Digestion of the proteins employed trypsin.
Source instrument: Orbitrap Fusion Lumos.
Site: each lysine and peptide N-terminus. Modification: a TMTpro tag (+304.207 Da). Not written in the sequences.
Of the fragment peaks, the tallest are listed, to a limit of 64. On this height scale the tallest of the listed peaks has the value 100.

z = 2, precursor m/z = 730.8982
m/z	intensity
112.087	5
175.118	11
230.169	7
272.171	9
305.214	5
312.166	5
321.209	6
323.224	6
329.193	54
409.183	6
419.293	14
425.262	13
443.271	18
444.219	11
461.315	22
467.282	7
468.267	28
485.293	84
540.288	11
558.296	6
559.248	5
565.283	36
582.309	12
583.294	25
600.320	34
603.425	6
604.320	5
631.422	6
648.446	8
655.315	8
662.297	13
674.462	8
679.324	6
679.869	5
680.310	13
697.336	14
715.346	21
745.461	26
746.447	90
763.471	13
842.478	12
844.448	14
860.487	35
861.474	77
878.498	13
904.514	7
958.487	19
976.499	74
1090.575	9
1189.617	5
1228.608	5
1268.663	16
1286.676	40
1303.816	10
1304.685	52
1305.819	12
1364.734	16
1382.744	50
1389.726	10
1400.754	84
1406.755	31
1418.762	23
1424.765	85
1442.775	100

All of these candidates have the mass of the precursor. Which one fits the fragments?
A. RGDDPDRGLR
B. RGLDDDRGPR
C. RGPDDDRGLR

Answer: B
b and y ions matched: 3 for A, 13 for B and 3 for C.

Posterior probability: 99%
Assignments: immonium R-NH3 (112.087); y1 (175.118); y2 (272.171); cleaved tag (305.214); y3-NH3 (312.166); y3 (329.193); b1 (461.315); y4-H2O (467.282); y4-NH3 (468.267); y4 (485.293); b7-NH3++ (558.296); y5-H2O (582.309); y5-NH3 (583.294); y5 (600.320); a3 (603.425); b3 (631.422); y6-H2O (697.336); y6 (715.346); b4 (746.447); b5-NH3 (844.448); b5 (861.474); b6-H2O (958.487); b6 (976.499); b8 (1189.617); b9-H2O (1268.663); b9 (1286.676)